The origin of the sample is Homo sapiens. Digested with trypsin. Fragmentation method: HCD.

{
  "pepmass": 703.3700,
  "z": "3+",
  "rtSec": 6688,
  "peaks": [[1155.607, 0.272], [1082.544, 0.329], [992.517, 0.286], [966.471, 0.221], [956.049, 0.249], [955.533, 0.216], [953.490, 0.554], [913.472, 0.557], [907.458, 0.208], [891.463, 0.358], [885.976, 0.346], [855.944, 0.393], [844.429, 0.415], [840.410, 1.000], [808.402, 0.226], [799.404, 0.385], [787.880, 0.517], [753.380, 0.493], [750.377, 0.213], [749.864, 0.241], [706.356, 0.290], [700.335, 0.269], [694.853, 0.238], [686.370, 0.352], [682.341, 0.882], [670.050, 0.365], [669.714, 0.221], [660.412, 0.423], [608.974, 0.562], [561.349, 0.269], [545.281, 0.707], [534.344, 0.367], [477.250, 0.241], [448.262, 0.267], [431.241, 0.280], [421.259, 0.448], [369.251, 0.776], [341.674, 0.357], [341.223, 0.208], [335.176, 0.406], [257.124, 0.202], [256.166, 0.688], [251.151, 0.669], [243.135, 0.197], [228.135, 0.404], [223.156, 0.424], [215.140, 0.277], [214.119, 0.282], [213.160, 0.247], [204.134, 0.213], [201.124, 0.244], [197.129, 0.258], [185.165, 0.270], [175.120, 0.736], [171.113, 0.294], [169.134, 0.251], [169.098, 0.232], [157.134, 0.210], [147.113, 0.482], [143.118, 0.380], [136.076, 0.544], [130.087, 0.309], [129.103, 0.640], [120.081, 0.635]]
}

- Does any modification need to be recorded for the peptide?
  No reportable modification.

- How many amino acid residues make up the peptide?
  Peptide length = 19 residues.

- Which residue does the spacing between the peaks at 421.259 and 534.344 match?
  Gap 113.085: leucine or isoleucine (L/I), residue mass 113.084.

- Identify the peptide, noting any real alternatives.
  GLIHLYSELELSAHNAANR
Posterior probability: 99%

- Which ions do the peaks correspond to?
  136.076 is Y immonium, 143.118 is a2, 171.113 is b2, 175.120 is y1, 257.124 is int NAA, 341.674 is y6^2, 421.259 is b4, 431.241 is y4, 477.250 is y9^2, 534.344 is b5, 545.281 is y5, 608.974 is y16^3, 682.341 is y6, 706.356 is y13^2, 753.380 is y7, 787.880 is y14^2, 840.410 is y8, 844.429 is y15^2, 913.472 is b8, 953.490 is y9, 1082.544 is y10, 1155.607 is b10